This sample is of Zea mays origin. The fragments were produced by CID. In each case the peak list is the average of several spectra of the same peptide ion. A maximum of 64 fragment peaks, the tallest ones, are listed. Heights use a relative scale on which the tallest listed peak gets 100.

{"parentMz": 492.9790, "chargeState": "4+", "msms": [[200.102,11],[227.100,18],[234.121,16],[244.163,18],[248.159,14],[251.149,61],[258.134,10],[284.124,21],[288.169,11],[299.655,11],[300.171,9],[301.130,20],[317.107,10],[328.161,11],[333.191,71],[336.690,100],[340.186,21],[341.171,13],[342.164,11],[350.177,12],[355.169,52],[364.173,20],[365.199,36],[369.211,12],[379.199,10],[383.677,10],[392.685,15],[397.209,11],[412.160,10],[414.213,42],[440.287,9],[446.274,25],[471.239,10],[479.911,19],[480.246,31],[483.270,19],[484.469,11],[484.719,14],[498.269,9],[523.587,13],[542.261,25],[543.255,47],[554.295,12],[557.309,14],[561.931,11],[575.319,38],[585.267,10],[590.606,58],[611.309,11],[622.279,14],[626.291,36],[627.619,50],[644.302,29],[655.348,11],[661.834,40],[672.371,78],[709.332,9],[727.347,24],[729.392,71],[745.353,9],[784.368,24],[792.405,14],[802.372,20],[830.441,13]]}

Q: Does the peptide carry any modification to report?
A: No.

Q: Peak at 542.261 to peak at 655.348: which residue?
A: The spacing of 113.087 matches leucine or isoleucine (L/I), whose residue mass is 113.084.

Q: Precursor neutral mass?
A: The calculation (m/z − 1.00728) × 4 returns 1967.887 Da.

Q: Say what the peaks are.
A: 248.159 (y_2 +TK), 379.199 (y_3 +M), 542.261 (y_4 +Y), 655.348 (y_5 +I), 792.405 (y_6 +H), 611.309 (y_9 2+ +DKW), 661.834 (y_10 2+ +T), 727.347 (y_11 2+ +M), 784.368 (y_12 2+ +N), 590.606 (y_14 3+ +SD), 200.102 (b_2 +AQ)

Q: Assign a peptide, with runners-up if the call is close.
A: AQSDNMTDKWHIYMTK (prob. 0.99)

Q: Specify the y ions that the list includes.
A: y2, y3, y4, y5, y6, y9, y10, y11, y12 and y14.

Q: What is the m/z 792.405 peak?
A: m/z 792.405 = y_6; the last 6 residues (HIYMTK), charge 1+.